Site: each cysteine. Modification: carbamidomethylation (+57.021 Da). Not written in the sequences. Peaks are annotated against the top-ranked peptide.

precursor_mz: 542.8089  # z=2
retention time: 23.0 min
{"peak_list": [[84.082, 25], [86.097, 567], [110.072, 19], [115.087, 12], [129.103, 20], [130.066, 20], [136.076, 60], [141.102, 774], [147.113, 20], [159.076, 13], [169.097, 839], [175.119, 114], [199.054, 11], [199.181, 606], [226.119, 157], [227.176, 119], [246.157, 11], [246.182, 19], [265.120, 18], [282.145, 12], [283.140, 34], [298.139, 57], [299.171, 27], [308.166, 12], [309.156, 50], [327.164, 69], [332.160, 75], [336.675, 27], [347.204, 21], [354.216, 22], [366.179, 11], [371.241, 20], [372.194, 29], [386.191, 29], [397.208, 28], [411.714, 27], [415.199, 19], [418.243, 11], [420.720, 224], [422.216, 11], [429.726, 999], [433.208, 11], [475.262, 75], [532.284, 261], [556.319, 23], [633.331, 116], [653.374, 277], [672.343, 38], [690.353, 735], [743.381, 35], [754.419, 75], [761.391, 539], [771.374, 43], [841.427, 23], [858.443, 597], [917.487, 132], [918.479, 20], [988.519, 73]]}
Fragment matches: 175.119: y1, 246.157: y2, 347.204: y3, 418.243: y4, 475.262: y5, 532.284: y6, 633.331: y7, 690.353: y8, 761.391: y9, 858.443: y10, 429.726: y10 2+, 227.176: b2, 308.166: y7-H2O 2+, 672.343: y8-H2O, 336.675: y8-H2O 2+, 743.381: y9-H2O, 372.194: y9-H2O 2+, 420.720: y10-H2O 2+, 199.181: a2, 141.102: internal PA-CO, 159.076: internal GT, 169.097: internal PA, 226.119: internal PAG, 327.164: internal PAGT, 86.097: immonium L/I
Possible identities:
- LIPAGTGGATAR - 99%
Formula: C46H81N15O15
Precursor error: -0.4 ppm
Cleavages seen: 10 of 11
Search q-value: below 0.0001
Protein match: DNA-directed RNA polymerase subunit beta' (rpoC, A1B017)
Position in protein: 1351-1362
Protein's organism: Paracoccus denitrificans
Precursor neutral mass: 1083.603 Da
Residues whose order the peaks leave open: none

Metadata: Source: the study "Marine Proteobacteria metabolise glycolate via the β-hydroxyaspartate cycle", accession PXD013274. Sample: Paracoccus denitrificans PD1222. Mid-exponential cells in minimal medium with succinate or glycolate; SDS lysis with heat and sonication, TCEP reduction, iodoacetamide alkylation, SP3 cleanup, trypsin digestion, C18 desalting; LC-MS/MS on Q Exactive. Sample conditions: strain: PD1222; material: cells; time: mid-exponential phase; extract: SDS lysate, tryptic peptides (SP3). Proteins were subjected to digestion with trypsin. Instrument of acquisition: Q Exactive.